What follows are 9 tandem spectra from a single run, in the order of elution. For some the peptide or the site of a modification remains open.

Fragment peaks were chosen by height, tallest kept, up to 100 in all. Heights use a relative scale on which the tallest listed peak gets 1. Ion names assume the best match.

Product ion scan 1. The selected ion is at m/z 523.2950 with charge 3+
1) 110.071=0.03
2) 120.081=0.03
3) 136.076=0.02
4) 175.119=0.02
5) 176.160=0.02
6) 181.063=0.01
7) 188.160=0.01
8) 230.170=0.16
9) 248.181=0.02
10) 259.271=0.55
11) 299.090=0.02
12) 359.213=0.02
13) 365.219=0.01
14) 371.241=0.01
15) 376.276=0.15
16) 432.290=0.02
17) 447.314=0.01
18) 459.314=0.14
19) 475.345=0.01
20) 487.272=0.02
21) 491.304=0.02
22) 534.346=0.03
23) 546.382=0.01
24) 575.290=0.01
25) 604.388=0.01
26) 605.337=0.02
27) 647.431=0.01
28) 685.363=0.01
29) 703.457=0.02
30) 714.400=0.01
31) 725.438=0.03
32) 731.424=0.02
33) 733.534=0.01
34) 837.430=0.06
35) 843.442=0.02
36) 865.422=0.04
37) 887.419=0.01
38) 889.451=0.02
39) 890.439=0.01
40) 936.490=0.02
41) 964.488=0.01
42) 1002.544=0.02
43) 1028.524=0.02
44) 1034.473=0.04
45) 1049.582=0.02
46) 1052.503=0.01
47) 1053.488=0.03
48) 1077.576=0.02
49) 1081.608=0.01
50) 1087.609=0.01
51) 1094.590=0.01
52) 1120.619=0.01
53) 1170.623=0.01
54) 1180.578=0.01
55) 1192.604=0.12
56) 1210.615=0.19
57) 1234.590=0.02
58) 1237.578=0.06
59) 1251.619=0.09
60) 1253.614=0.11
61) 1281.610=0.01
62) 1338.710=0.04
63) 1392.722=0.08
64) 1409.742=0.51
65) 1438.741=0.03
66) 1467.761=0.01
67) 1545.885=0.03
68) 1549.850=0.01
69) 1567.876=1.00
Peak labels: {"230.170": "tag ion", "359.213": "b1", "376.276": "y1", "487.272": "b2", "491.304": "y2", "604.388": "y3", "605.337": "y8(2+)", "703.457": "y4", "714.400": "b4", "837.430": "a5", "865.422": "b5", "964.488": "b6", "1049.582": "a7", "1077.576": "b7", "1081.608": "y7", "1192.604": "b8", "1567.876": "prec"}
Possible identities:
#1 [TMT6plex]-EQVQEVLDK[TMT6plex] and a sodium ion in place of a proton (+21.982 Da), position not fixed by the fragments [about even]

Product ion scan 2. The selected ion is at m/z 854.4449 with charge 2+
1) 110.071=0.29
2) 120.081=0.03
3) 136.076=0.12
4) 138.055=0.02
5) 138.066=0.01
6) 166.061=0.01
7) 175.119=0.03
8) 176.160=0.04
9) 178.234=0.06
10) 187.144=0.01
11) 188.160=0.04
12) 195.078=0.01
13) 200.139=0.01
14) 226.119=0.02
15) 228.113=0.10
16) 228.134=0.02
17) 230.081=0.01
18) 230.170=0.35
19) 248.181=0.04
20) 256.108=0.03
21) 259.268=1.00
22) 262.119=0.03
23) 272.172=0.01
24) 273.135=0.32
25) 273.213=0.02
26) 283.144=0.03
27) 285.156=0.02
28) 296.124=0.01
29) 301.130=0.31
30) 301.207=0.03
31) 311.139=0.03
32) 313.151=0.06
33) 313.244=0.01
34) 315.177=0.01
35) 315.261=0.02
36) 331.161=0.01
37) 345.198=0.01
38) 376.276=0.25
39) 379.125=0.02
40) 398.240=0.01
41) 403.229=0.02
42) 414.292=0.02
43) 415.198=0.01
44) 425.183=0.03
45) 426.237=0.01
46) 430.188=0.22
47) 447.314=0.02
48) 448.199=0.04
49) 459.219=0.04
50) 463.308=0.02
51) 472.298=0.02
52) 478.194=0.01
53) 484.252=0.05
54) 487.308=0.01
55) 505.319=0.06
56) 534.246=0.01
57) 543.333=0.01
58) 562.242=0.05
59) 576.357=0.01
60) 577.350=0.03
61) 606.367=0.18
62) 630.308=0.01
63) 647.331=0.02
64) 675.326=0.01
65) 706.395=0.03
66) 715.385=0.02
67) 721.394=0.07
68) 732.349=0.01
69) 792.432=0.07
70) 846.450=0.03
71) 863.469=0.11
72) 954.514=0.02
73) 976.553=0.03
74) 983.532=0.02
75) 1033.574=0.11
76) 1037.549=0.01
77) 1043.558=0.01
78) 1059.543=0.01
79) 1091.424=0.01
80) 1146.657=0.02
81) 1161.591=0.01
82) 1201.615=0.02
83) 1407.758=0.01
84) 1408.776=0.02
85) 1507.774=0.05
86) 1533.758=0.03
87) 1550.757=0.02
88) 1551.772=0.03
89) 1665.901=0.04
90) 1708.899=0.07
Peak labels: {"110.071": "Imm-H", "120.081": "Imm-F", "136.076": "Imm-Y", "200.139": "int. NI-28", "228.134": "int. NI", "230.170": "tag ion", "262.119": "int. FN", "273.135": "a2", "283.144": "int. YF-28", "285.156": "int. NIG", "301.130": "b2", "311.139": "int. YF", "376.276": "y1", "398.240": "int. NIGI", "425.183": "int. YFN", "430.188": "b3-18", "448.199": "b3", "487.308": "y2-18", "505.319": "y2", "534.246": "a4", "562.242": "b4", "606.367": "y3", "647.331": "a5", "675.326": "b5", "721.394": "y4", "732.349": "b6", "792.432": "y5", "846.450": "y6-17", "863.469": "y6", "976.553": "y7", "1033.574": "y8", "1146.657": "y9", "1407.758": "y11"}
Possible identities:
#1 HYFNIGIAADTEK[TMT6plex] [almost certain]
Error: -4.6 ppm
Matched intensity: 55%
Protein match: Dihydrolipoyllysine-residue acetyltransferase component of pyruvate dehydrogenase complex (pdhC, P21883)

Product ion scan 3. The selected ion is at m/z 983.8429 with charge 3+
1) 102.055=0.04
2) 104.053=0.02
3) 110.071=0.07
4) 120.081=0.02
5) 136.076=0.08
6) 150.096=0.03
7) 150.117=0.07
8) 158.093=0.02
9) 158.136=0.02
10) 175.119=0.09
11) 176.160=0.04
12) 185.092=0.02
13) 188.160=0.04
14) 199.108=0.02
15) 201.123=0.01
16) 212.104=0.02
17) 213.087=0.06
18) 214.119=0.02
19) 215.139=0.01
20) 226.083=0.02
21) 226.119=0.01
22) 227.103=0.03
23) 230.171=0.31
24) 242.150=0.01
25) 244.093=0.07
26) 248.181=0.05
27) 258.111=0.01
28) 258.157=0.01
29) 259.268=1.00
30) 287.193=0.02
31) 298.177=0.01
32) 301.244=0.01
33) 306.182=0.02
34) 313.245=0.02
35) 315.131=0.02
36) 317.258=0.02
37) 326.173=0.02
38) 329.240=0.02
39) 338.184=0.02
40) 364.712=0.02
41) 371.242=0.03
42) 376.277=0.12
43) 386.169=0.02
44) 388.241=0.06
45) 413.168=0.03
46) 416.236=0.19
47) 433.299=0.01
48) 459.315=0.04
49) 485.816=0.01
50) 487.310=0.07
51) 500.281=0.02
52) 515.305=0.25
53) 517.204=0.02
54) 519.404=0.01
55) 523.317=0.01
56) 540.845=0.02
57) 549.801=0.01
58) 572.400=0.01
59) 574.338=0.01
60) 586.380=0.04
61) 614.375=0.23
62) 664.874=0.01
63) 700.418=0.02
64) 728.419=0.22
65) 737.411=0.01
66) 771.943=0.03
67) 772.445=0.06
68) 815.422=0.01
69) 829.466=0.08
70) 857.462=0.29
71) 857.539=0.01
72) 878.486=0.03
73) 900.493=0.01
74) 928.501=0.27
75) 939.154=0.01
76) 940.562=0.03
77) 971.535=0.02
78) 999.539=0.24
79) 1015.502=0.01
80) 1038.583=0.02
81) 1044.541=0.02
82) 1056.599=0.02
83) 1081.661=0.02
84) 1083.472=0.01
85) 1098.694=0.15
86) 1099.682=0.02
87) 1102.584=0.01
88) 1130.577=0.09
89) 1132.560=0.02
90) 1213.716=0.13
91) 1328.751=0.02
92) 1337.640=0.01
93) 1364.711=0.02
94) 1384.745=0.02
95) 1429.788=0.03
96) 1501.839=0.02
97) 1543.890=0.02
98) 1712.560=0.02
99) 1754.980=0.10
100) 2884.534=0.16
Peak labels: {"102.055": "Imm-E", "104.053": "Imm-M", "158.093": "y1-17", "175.119": "y1", "230.171": "tag ion", "258.157": "y2-64", "287.193": "b1", "315.131": "int. NEA", "326.173": "int. PDL", "371.242": "y3-64", "386.169": "int. NEAA", "388.241": "a2", "416.236": "b2", "487.310": "a3", "515.305": "b3", "586.380": "a4", "614.375": "b4", "728.419": "b5", "829.466": "a6", "857.462": "b6", "857.539": "y5-64", "928.501": "b7", "971.535": "a8", "999.539": "b8", "1098.694": "y7-64", "1102.584": "a9", "1130.577": "b9", "1213.716": "y8-64", "1328.751": "y9-64", "1429.788": "y10-64"}
Possible identities:
#1 [TMT6plex]-GEVVNEAAMPDLTDDQLK[TMT6plex]ELM[Oxidation]R selected as M+1 [highly likely]
Matched intensity: 51%
Protein match: Pyruvate dehydrogenase E1 component subunit alpha (pdhA, P21881)

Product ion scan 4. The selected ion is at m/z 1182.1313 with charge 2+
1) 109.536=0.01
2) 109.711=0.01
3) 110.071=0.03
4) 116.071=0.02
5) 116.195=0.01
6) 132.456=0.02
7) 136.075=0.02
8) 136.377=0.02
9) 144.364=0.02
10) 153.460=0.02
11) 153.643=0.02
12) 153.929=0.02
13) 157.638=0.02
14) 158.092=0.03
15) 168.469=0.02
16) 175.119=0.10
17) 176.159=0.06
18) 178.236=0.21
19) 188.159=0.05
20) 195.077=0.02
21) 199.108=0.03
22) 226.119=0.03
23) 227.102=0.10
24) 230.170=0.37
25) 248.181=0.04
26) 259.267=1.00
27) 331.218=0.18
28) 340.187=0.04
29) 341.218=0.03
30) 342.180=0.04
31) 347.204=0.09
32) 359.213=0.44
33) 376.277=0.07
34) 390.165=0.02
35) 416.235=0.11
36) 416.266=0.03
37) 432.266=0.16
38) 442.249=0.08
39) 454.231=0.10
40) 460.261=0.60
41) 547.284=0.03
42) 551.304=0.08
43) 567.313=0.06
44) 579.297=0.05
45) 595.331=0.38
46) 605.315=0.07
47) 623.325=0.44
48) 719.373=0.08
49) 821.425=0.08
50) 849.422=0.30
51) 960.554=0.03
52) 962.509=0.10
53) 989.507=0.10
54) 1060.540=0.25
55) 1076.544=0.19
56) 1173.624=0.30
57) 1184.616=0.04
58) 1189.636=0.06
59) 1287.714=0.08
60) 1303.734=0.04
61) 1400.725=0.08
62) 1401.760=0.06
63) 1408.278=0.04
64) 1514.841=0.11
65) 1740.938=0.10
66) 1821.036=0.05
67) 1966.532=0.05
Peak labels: {"136.075": "Imm-Y", "158.092": "y1-17", "175.119": "y1", "199.108": "int. PE-28", "227.102": "int. PE", "230.170": "tag ion", "331.218": "a1", "340.187": "int. PEL", "341.218": "int. LNI", "342.180": "int. AGNV", "347.204": "y3", "359.213": "b1", "390.165": "int. YPE", "432.266": "a2", "442.249": "b2-18", "454.231": "int. PELN", "460.261": "b2", "547.284": "y5", "567.313": "int. PELNI", "595.331": "a3", "605.315": "b3-18", "623.325": "b3", "719.373": "y7", "821.425": "a5", "849.422": "b5", "962.509": "b6", "989.507": "y10", "1060.540": "y11", "1076.544": "b7", "1173.624": "y12", "1189.636": "b8"}
Possible identities:
#1 [TMT6plex]-ETYPELNIIAGNVATAEATR selected as M+1 [almost certain]
Matched intensity: 64%
Protein match: Inosine-5'-monophosphate dehydrogenase (guaB, P21879)

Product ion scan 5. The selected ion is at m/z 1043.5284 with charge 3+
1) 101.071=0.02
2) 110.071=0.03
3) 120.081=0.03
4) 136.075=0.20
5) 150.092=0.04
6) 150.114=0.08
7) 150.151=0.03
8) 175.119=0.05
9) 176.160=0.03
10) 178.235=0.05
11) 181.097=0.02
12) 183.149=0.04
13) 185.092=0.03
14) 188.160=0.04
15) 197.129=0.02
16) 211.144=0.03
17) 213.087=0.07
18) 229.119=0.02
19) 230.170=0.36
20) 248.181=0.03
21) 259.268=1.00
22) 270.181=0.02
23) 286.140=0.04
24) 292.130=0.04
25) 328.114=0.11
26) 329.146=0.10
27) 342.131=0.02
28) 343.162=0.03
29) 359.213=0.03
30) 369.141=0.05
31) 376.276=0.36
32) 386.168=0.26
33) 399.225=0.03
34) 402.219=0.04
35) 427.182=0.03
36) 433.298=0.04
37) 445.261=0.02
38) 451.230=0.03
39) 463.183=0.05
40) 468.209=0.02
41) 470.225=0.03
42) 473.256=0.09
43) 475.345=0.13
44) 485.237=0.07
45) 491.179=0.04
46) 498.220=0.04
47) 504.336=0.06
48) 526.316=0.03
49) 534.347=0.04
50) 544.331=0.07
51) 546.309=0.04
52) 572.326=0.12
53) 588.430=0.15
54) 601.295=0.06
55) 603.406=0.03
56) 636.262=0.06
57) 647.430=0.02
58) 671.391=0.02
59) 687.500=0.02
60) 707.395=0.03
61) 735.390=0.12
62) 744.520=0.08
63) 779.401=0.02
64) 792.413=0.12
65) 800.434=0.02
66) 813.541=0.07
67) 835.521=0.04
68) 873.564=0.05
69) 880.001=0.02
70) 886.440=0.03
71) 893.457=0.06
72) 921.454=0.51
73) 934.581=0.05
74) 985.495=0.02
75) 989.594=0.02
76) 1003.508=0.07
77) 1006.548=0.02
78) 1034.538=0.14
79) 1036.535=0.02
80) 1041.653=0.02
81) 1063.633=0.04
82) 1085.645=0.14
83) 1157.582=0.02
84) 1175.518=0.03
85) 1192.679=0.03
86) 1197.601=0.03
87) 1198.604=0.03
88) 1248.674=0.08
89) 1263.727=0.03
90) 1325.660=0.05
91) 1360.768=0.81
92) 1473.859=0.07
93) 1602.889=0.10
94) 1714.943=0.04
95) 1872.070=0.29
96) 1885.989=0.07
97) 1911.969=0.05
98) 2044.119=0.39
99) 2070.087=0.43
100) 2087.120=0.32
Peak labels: {"101.071": "Imm-Q", "136.075": "Imm-Y", "230.170": "tag ion", "270.181": "int. GVI", "286.140": "int. EGV", "328.114": "int. DPN[Deamidated]", "342.131": "int. PDE", "359.213": "b1", "376.276": "y1", "399.225": "int. EGVI", "445.261": "a2", "473.256": "b2", "475.345": "y2", "491.179": "int. PN[Deamidated]DY", "498.220": "int. PDEGV", "544.331": "a3", "572.326": "b3", "588.430": "y3", "687.500": "y4", "707.395": "a4", "735.390": "b4", "744.520": "y5", "779.401": "y12-18(2+)", "792.413": "b5", "873.564": "y6", "893.457": "y14-18(2+)", "921.454": "b6", "1006.548": "a7", "1034.538": "b7", "1085.645": "y8", "1197.601": "b8", "1198.604": "b8 iso1", "1325.660": "b9"}
Possible identities:
#1 [TMT6plex]-ENVYGEIYQLDPN[Deamidated]DYPDEGVIVK[TMT6plex] [more likely than not]
#2 [TMT6plex]-ENVYGEIYQLDPNDYPDEGVIVK[TMT6plex] selected as M+1 [less likely]
The 1 Da shift has two readings: isotope or deamidation.
Protein match: Ribosomal protein L11 methyltransferase (prmA, P54460)

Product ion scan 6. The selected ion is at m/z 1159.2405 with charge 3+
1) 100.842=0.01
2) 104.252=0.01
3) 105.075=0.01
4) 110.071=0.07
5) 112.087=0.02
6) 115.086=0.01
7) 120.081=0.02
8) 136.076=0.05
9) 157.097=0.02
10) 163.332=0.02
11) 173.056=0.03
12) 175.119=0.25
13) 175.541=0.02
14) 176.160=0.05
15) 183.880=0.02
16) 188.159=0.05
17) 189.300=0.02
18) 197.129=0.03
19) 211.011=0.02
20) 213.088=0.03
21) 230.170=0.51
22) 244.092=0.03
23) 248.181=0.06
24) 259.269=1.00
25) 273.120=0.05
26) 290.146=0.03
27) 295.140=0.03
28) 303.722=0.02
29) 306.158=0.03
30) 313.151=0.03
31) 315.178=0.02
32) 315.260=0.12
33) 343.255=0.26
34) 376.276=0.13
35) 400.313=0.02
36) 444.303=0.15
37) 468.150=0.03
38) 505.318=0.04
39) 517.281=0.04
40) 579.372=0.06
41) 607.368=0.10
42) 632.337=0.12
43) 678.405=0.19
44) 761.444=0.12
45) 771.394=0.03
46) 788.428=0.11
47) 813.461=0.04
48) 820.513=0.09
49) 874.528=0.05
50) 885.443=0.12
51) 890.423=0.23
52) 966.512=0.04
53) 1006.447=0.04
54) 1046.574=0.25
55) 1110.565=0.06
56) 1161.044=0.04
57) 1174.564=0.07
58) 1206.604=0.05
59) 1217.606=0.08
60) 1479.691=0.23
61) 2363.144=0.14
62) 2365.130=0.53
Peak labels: {"112.087": "Imm-R-17", "120.081": "Imm-F", "136.076": "Imm-Y", "175.119": "y1", "230.170": "tag ion", "273.120": "y2-17", "290.146": "y2", "295.140": "int. PSQ-18", "313.151": "int. PSQ", "315.260": "a1", "343.255": "b1", "444.303": "b2", "579.372": "a3", "607.368": "b3", "632.337": "y6", "678.405": "b4", "761.444": "b5-64", "874.528": "b6-64", "890.423": "y8", "1046.574": "b8-64", "1110.565": "b8", "1217.606": "y11", "1479.691": "y13"}
Possible identities:
#1 [TMT6plex]-ITYAM[Oxidation]IGDPSQTISRN[Deamidated]FDVLDEETGLADR selected as M+2 [about even]
#2 [TMT6plex]-ITYAM[Oxidation]IGDPSQTISRNFDVLDEETGLADR selected as M+3 [about even]
The 1 Da shift has two readings: isotope or deamidation.
Protein match: Alkyl hydroperoxide reductase C (ahpC, P80239)

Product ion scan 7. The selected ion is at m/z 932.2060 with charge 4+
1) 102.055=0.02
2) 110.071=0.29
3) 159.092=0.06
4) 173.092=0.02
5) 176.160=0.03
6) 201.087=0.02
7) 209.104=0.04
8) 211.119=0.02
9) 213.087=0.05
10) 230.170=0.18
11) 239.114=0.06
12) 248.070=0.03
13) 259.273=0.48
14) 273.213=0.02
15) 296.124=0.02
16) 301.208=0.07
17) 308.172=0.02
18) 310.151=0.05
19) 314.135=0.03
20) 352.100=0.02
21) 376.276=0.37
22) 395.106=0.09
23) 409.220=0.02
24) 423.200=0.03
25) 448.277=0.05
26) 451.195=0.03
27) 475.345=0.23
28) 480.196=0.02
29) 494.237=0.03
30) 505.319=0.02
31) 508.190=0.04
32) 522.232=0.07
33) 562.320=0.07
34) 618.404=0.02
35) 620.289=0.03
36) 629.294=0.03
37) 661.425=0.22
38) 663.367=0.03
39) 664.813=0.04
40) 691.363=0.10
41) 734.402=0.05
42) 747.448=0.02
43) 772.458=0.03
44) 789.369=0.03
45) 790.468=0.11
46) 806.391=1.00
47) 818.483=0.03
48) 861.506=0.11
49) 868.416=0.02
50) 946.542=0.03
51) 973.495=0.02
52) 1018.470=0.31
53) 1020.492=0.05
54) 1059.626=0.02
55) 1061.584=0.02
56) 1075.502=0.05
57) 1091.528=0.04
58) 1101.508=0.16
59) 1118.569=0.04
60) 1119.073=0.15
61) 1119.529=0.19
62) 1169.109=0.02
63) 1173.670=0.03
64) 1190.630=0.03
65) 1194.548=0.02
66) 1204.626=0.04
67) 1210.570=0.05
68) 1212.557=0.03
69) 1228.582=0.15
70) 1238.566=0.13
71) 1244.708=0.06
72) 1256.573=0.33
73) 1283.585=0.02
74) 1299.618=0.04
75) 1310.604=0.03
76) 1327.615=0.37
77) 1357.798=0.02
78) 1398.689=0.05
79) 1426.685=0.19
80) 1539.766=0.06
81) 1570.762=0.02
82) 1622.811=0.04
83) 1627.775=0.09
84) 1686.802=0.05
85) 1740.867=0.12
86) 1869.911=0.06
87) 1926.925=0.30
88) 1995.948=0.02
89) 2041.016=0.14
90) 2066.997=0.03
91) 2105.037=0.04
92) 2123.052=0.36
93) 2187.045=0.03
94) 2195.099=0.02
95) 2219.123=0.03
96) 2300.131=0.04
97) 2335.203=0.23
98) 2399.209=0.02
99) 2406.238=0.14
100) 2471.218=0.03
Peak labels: {"102.055": "Imm-E", "110.071": "Imm-H", "159.092": "Imm-W", "173.092": "int. TA", "201.087": "int. EA", "209.104": "int. HA", "211.119": "int. TH-28", "213.087": "int. DP", "230.170": "tag ion", "239.114": "int. TH", "273.213": "a1", "296.124": "int. PDT-18", "301.208": "b1", "308.172": "int. HAV", "310.151": "int. THA", "314.135": "int. PDT", "376.276": "y1", "409.220": "int. THAV", "448.277": "b2", "451.195": "int. PDTH", "475.345": "y2", "522.232": "int. PDTHA", "562.320": "b3", "661.425": "y3", "663.367": "a4", "691.363": "b4", "772.458": "y4-18", "789.369": "b5-17", "790.468": "y4", "806.391": "b5", "861.506": "y5", "1018.470": "b7", "1061.584": "y7", "1091.528": "a8", "1101.508": "b8-18", "1119.529": "b8", "1190.630": "y8", "1228.582": "a9", "1238.566": "b9-18", "1256.573": "b9", "1299.618": "a10", "1327.615": "b10", "1398.689": "a11", "1426.685": "b11", "1539.766": "b12", "1570.762": "y12", "1622.811": "b13-64", "1627.775": "y13", "1686.802": "b13", "1740.867": "y14", "1869.911": "y15", "1926.925": "y16", "2123.052": "y18-64", "2187.045": "y18", "2300.131": "y19", "2335.203": "y20-64", "2399.209": "y20", "2406.238": "y21-64"}
Possible identities:
#1 [TMT6plex]-AFNEDPDTHAVIM[Oxidation]IGEIGGTAEEEAAEWVK[TMT6plex] with a sodium ion in place of a proton (+21.982 Da); the site is not settled [highly likely]
Protein match: Succinate--CoA ligase [ADP-forming] subunit alpha (sucD, P80865)

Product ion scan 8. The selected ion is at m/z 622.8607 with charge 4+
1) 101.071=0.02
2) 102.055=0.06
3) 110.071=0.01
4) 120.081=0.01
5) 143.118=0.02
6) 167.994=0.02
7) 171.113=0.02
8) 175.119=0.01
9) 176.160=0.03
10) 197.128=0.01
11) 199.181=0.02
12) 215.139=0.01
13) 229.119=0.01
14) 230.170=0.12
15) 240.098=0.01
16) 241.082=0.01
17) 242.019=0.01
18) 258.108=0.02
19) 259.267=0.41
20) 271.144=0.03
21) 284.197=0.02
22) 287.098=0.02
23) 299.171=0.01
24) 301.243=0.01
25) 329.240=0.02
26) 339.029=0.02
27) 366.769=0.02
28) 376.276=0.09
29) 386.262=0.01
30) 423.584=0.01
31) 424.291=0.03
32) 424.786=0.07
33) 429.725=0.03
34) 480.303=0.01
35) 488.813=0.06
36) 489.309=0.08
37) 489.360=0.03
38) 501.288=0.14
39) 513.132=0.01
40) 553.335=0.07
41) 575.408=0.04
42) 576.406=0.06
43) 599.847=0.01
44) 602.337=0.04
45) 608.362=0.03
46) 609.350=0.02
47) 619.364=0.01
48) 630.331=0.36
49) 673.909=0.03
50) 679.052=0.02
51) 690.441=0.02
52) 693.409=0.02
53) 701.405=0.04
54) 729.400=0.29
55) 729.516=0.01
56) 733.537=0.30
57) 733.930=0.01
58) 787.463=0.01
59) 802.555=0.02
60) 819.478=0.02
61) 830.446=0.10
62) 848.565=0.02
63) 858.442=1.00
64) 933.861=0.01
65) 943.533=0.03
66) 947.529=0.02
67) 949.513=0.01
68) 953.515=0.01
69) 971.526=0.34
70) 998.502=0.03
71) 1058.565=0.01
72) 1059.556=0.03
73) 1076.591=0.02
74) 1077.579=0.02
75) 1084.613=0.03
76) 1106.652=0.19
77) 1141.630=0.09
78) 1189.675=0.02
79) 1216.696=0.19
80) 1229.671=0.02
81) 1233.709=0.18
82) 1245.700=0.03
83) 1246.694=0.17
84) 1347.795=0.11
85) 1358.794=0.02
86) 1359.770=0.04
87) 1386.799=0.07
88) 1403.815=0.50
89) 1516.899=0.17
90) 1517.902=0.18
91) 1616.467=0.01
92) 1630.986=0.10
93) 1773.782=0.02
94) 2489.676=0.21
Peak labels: {"101.071": "Imm-Q", "102.055": "Imm-E", "143.118": "int. IG-28", "171.113": "int. IG", "229.119": "int. EV", "230.170": "tag ion", "240.098": "int. QE-18", "258.108": "int. QE", "284.197": "int. IIG", "299.171": "int. GLQ", "301.243": "a1", "329.240": "b1", "376.276": "y1", "386.262": "b2", "424.786": "y3(2+)", "480.303": "y4-18(2+)", "489.309": "y4(2+)", "501.288": "b3", "602.337": "a4", "609.350": "y6-17(2+)", "630.331": "b4", "701.405": "a5", "729.400": "b5", "733.537": "y2", "830.446": "a6", "848.565": "y3", "858.442": "b6", "943.533": "a7", "953.515": "b7-18", "971.526": "b7", "1084.613": "b8", "1106.652": "y5", "1141.630": "b9", "1216.696": "y6-18", "1347.795": "y7", "1386.799": "y8-18", "1517.902": "y9", "1630.986": "y10"}
Possible identities:
#1 [TMT6plex]-VGDEVEIIGLQEEN[Deamidated]K[TMT6plex]K[TMT6plex] [highly likely]
Error: +3.9 ppm
Matched intensity: 61%
Protein match: Elongation factor Tu (tuf, P33166)

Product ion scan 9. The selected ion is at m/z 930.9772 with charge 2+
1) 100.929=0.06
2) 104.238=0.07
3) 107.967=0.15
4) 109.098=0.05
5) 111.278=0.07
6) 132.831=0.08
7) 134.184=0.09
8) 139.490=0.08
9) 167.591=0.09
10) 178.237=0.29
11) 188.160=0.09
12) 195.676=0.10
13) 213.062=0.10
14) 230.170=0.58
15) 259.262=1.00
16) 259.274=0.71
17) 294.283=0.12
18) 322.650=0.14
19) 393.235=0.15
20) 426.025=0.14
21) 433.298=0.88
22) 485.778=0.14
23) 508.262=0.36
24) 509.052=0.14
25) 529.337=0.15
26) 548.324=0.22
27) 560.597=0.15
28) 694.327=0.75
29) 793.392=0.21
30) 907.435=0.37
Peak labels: {"230.170": "tag ion", "393.235": "b1", "433.298": "y2", "508.262": "b2", "548.324": "y3", "694.327": "b4", "793.392": "b5", "907.435": "b6"}
Possible identities:
#1 [TMT6plex]-YDADVNLEYN[Deamidated]GK[TMT6plex] selected as M+1 [highly likely]
Matched intensity: 47%
Protein match: Phosphocarrier protein HPr (ptsH, P08877)

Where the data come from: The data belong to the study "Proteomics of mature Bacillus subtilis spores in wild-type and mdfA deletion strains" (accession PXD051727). Organism: Bacillus subtilis PY79. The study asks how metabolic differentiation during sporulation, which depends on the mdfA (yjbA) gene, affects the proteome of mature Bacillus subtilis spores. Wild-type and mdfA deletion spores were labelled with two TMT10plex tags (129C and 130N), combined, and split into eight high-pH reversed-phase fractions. Recorded for this sample: strain: PY79; material: mature spores; extract: high pH reversed-phase peptide fraction; fraction: 2. Proteolysis: trypsin. The mass spectrometer was Orbitrap Fusion.